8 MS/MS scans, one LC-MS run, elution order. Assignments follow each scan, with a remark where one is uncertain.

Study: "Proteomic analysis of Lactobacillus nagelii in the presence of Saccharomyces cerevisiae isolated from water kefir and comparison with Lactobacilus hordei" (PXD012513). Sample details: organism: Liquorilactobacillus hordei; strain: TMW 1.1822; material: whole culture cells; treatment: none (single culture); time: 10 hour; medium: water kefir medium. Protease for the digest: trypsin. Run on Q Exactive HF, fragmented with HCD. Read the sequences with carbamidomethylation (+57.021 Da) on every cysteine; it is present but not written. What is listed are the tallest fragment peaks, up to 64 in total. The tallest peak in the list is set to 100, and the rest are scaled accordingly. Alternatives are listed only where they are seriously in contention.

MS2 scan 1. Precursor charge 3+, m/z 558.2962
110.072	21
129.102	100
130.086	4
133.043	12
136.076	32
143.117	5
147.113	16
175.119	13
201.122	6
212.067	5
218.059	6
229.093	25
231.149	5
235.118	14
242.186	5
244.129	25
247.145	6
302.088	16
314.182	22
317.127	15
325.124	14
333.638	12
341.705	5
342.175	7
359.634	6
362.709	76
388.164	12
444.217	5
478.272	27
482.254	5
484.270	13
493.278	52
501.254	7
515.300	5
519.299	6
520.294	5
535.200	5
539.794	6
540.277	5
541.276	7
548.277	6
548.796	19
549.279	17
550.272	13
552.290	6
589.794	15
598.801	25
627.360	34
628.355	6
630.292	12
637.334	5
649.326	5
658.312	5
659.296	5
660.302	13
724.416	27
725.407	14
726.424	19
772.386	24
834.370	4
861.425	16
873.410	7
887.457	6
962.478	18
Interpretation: KFVTPHTTEEQNLK selected as M+1
Conf.: near certain
Other candidates: nothing close
PTMs: none
Protein match: Aminopeptidase (BSQ49_00620, A0A3S6QR89)
Matched peaks: 110.072 H immonium, 129.102 y1-H2O, 130.086 y1-NH3, 147.113 y1, 242.186 y2-H2O, 541.276 y9-H2O++, 550.272 y9++, 552.290 precursor-NH3+++, 589.794 y10-H2O++, 598.801 y10++, 649.326 y11++, 772.386 y13++, 861.425 y7, 962.478 y8

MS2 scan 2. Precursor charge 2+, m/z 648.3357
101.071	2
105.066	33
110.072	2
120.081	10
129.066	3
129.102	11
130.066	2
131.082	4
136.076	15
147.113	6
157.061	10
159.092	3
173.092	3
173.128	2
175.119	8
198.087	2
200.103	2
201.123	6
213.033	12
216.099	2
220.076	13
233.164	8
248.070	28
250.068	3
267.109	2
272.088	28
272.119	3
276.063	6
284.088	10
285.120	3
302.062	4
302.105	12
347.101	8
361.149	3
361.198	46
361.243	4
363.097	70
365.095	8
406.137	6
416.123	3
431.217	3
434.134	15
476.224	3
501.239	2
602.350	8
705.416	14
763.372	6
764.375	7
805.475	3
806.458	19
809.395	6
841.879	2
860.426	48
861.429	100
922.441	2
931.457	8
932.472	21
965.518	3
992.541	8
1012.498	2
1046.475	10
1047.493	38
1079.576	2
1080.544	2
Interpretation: AGSSWTGSTVTLK selected as M+1
Conf.: very likely
Other candidates: nothing close
PTMs: none
Protein match: Peptidoglycan hydrolase (BSQ49_10650, A0A3S6QR93)
Matched peaks: 101.071 a2, 129.066 b2, 129.102 y1-H2O, 147.113 y1, 159.092 W immonium, 198.087 b3-H2O, 216.099 b3, 285.120 b4-H2O, 361.243 y3, 705.416 y7, 806.458 y8, 992.541 y9, 1079.576 y10

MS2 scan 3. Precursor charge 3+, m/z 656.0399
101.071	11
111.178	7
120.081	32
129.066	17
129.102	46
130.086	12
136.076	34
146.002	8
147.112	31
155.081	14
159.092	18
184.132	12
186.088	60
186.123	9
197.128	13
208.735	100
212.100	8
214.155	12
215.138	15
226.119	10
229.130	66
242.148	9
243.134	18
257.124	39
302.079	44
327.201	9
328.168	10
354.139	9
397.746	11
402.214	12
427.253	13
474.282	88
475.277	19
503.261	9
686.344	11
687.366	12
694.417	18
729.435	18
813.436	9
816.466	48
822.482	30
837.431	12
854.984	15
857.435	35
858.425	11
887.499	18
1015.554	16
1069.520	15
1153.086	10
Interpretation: GAGAPIKNIQGAASGVVPVMK selected as M+1
Conf.: near certain
Other candidates: nothing close
PTMs: none
Protein match: Ribonucleoside-diphosphate reductase (BSQ49_02845, A0A3Q8CZF3)
Matched peaks: 101.071 a2, 129.066 b2, 129.102 y1-H2O, 130.086 y1-NH3, 147.112 y1, 186.088 b3, 197.128 internal-VP, 214.155 internal-IQ-CO, 226.119 internal-GAP, 229.130 y4-NH3++, 242.148 internal-IQ, 257.124 b4, 328.168 internal-PVM, 474.282 y4, 729.435 y7, 816.466 y8, 822.482 b9, 854.984 y17++, 887.499 y9, 1015.554 y11

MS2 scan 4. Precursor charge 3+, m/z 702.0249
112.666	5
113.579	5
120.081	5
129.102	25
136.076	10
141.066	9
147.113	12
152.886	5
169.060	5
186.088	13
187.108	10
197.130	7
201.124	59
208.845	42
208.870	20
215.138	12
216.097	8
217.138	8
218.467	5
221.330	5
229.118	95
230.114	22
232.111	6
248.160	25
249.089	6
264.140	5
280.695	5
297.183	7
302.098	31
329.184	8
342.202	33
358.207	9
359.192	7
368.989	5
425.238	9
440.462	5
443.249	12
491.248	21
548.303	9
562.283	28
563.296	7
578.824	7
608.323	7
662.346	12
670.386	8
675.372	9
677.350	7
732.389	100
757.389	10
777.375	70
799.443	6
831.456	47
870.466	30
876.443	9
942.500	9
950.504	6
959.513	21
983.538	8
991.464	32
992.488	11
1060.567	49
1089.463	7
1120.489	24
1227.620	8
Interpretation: ANTNIKDILEDVDNSNVTK selected as M+1
Conf.: near certain
Other candidates: nothing close
PTMs: none
Protein match: histidine kinase (BSQ49_00160, A0A3S6QLU3)
Matched peaks: 129.102 y1-H2O, 147.113 y1, 169.060 b2-NH3, 186.088 b2, 248.160 y2, 329.184 internal-TNI, 342.202 internal-DIL, 548.303 y5, 662.346 y6, 757.389 b7, 777.375 y7, 870.466 b8, 876.443 y8, 983.538 b9, 991.464 y9, 1227.620 b11

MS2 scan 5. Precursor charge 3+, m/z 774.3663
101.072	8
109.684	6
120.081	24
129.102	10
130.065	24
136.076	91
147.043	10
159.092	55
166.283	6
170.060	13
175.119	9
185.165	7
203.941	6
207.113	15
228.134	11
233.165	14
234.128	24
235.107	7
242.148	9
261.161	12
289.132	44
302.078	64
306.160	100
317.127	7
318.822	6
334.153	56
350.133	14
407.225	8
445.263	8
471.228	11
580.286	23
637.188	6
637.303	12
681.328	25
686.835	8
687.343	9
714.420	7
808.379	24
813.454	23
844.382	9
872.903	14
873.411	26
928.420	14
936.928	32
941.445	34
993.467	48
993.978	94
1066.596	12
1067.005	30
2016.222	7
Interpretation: WFLQENEVWVNGEQDNRR selected as M+2
Conf.: near certain
Other candidates: nothing close
PTMs: none
Protein match: RNA-binding protein (BSQ49_00020, A0A3Q8CRV4)
Matched peaks: 101.072 Q immonium, 120.081 F immonium, 159.092 W immonium, 175.119 y1, 306.160 a2, 334.153 b2, 445.263 y3, 637.303 y10++, 686.835 y11++, 687.343 y11++ 13C, 808.379 y13++, 872.903 y14++, 873.411 y14++ 13C, 928.420 y15-NH3++, 936.928 y15++, 993.467 y16++, 1067.005 y17++

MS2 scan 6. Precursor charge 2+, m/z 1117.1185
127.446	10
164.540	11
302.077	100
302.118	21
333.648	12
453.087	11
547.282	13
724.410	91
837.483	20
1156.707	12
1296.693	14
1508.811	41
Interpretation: TFNLAALQNSHVVIPNPQIR selected as M+1
Conf.: toss-up
Other candidates: nothing close
Matched peaks: 547.282 b5, 724.410 y6, 837.483 y7, 1296.693 b12, 1508.811 b14

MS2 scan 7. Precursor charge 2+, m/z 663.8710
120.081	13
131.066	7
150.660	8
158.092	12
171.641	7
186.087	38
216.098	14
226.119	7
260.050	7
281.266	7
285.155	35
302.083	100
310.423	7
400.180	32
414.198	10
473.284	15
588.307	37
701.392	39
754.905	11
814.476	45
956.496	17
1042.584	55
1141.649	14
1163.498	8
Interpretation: NAVDILLN[+0.9840]GLQR
Conf.: near certain
Other candidates: nothing close
PTMs: deamidation on N8
Protein match: Glutamine--fructose-6-phosphate aminotransferase [isomerizing] (glmS, A0A3S6QRI9)
Matched peaks: 158.092 a2, 186.087 b2, 285.155 b3, 400.180 b4, 414.198 internal-N[+0.9840]GLQ, 473.284 y4, 588.307 y5, 701.392 y6, 814.476 y7, 1042.584 y9, 1141.649 y10

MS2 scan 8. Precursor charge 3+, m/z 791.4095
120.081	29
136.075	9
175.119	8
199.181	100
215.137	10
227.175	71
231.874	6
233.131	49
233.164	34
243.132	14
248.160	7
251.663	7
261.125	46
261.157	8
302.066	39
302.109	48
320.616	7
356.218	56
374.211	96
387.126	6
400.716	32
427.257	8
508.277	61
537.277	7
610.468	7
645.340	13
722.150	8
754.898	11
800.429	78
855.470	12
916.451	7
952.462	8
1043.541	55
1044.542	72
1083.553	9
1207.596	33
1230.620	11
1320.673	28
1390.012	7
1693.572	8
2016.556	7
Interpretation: ILELAETEELFNNPIHPYTK selected as M+1
Conf.: very likely
Other candidates: nothing close
PTMs: none
Protein match: Peptide ABC transporter ATP-binding protein (BSQ49_05410, A0A3Q8CK75)
Matched peaks: 120.081 F immonium, 136.075 Y immonium, 199.181 a2, 227.175 b2, 248.160 y2, 356.218 b3, 427.257 internal-LELA, 508.277 y4, 645.340 y5, 855.470 y7, 916.451 y15++, 1083.553 y9, 1230.620 y10